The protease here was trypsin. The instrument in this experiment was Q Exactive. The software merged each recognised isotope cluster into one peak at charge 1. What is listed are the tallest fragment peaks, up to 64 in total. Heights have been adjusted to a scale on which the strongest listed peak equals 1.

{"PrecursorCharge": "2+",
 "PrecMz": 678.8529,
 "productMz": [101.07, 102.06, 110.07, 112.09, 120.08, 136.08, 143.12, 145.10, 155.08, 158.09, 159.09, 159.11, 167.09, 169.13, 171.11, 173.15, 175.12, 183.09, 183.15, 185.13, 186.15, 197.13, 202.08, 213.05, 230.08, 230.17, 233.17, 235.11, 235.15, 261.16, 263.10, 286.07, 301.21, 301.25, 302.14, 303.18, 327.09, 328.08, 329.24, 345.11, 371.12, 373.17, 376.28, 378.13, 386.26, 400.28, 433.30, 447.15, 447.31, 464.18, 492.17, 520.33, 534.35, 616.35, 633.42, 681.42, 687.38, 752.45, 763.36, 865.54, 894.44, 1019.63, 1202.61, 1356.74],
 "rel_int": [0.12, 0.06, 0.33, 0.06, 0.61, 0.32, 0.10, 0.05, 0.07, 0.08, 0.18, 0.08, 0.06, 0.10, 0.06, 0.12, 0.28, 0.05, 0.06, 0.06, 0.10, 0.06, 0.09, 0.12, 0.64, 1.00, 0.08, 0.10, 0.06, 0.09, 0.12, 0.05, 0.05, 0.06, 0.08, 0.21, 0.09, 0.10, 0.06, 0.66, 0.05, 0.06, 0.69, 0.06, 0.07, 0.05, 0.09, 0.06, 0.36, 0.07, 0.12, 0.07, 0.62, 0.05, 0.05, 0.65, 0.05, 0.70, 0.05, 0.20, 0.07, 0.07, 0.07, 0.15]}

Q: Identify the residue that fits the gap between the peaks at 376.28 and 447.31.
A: It works out to 71.03, which fits alanine (A) (residue mass 71.04).

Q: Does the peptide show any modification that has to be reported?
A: Yes; a TMT 6/10/11-plex tag on K10.

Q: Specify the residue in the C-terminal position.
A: K, lysine.

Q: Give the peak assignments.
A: 120.08 -> immonium F | 185.13 -> int. LA | 202.08 -> a(2) | 213.05 -> b(2)-NH3 | 230.08 -> b(2) | 230.17 -> tag ion | 233.17 -> int. FL-CO | 235.11 -> int. FS | 261.16 -> int. FL | 263.10 -> int. DF | 327.09 -> b(3)-H2O | 328.08 -> b(3)-NH3 | 345.11 -> b(3) | 376.28 -> y(1) | 378.13 -> int. DDF | 447.31 -> y(2) | 464.18 -> a(4) | 492.17 -> b(4) | 534.35 -> y(3) | 681.42 -> y(4) | 752.45 -> y(5) | 865.54 -> y(6)

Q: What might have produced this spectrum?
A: NDDFLAFSAK(tmt)
Estimated confidence: 0.99

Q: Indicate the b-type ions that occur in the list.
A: b2, b3 and b4.